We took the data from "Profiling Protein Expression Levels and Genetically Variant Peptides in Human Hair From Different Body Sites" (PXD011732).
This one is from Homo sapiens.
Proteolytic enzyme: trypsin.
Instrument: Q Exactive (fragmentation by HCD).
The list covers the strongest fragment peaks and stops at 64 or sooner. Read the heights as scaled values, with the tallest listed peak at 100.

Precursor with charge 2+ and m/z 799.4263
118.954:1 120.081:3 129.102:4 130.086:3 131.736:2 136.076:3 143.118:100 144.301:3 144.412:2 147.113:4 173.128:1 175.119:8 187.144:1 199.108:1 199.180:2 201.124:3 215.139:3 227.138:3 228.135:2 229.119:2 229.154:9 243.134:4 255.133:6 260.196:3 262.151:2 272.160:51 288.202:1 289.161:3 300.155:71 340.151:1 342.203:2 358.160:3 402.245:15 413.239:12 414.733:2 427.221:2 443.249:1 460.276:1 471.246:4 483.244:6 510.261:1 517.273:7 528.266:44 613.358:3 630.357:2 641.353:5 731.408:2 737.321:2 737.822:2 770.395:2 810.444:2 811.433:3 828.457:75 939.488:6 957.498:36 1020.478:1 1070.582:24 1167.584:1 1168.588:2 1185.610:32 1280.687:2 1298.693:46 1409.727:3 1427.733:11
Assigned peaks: y1 +R = 175.119; y2 +N = 289.161; y3 +L = 402.245; y4 +D = 517.273; y5 +I = 630.357; y6 +T = 731.408; y7 +P = 828.457; y7^2 = 414.733; y8 +E = 957.498; y9 +I = 1070.582; y10 +D = 1185.610; y11 +L = 1298.693; y12 +E = 1427.733; b2 +(cam)-IE = 300.155; b3 +L = 413.239; b4 +D = 528.266; b5 +I = 641.353; b6 +E = 770.395; y7-H2O = 810.444; y7-NH3 = 811.433; y8-H2O = 939.488; y10-NH3 = 1168.588; y11-H2O = 1280.687; y12-H2O = 1409.727; b4-H2O = 510.261; a1 = 143.118; a2 = 272.160; a5 = 613.358; internal-TI-CO = 187.144; internal-PT = 199.108; internal-LD-CO = 201.124; internal-TI = 215.139; internal-LN = 228.135; internal-LD = 229.119; internal-EL = 243.134; internal-ELD-H2O = 340.151; internal-LDI = 342.203; internal-ELD = 358.160; internal-PTID = 427.221; internal-TIDL = 443.249; internal-ELDI = 471.246
Call: (cam)-IELDIEPTIDLNR
Reliability: 85%
Next best: none
PTMs: carbamidomethylation on the N-terminus
Theoretical neutral mass: 1596.8359 Da
Precursor mass error: +1.3 ppm
Explained intensity: 90%
Bonds covered: 12 of 12
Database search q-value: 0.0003
Neutral mass: 1596.838 Da
Stretches of unproven order: none